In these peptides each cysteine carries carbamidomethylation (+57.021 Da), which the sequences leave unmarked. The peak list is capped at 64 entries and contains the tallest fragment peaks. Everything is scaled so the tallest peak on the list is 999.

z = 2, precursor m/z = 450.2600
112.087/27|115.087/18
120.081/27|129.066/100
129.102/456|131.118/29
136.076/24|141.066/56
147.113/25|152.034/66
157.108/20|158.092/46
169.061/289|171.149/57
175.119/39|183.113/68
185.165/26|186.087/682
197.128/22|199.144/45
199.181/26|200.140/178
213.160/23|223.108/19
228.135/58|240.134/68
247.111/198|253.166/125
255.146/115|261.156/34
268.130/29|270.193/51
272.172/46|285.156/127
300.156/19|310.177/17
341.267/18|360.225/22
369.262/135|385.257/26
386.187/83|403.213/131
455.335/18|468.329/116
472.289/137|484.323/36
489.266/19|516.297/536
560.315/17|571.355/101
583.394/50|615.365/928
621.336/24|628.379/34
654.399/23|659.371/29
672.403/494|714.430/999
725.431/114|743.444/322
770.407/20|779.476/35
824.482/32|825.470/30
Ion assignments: 247.111 y2 +PM, 403.213 y3 +R, 516.297 y4 +I, 615.365 y5 +V, 714.430 y6 +V, 186.087 b2 +GQ, 285.156 b3 +V, 386.187 y3-NH3, 825.470 y7-NH3, 169.061 b2-NH3, 268.130 b3-NH3, 158.092 a2, 171.149 internal-VV-CO, 185.165 internal-VI-CO, 199.144 internal-VV, 200.140 internal-QV-CO, 213.160 internal-VI, 228.135 internal-QV, 270.193 internal-IR, 369.262 internal-VIR, 468.329 internal-VVIR, 112.087 Imm-R-NH3
Candidate: GQVVIRPM (firm)
Modified residues: none
Calculated mass: 898.5059 Da
Error: -0.5 ppm
Intensity explained: 62%
Bond coverage: 5 of 7
Residues whose order the peaks leave open: G1-Q2, P7-M8

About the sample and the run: Sample details: organism: Cuerna striata; material: spermatostyles (pooled from several males); extract: SDS-PAGE gel slice, in-gel tryptic digest; fraction: gel slice 2. Proteins were proteolysed with trypsin. Instrument of acquisition: Orbitrap Fusion Lumos.